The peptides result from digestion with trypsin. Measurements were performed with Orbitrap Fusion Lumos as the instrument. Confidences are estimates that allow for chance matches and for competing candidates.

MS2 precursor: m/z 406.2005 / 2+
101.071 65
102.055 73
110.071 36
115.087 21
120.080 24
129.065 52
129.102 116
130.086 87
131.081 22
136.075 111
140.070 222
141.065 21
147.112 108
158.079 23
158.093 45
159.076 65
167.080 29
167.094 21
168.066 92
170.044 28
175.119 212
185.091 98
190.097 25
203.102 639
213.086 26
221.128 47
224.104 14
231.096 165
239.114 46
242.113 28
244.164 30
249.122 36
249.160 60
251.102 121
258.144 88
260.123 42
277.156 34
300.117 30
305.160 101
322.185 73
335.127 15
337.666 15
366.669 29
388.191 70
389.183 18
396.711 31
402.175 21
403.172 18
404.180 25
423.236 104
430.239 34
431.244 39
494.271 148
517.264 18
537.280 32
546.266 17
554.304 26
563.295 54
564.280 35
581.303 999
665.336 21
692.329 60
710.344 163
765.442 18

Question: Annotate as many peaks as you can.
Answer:
175.119 y1
322.185 y2
423.236 y3
494.271 y4
581.303 y5
710.344 y6
231.096 b2
158.093 y1-NH3
305.160 y2-NH3
563.295 y5-H2O
564.280 y5-NH3
692.329 y6-H2O
213.086 b2-H2O
300.117 b3-H2O
203.102 a2
131.081 SA-CO internal
141.065 SA-H2O internal
159.076 SA internal
221.128 TF-CO internal
242.113 SAT-H2O internal
249.122 TF internal
260.123 SAT internal
102.055 imm E
120.080 imm F

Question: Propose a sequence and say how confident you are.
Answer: TESATFR
Estimated probability: 99%

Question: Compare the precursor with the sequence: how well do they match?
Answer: Error in ppm: -0.9 (calculated m/z 406.2009).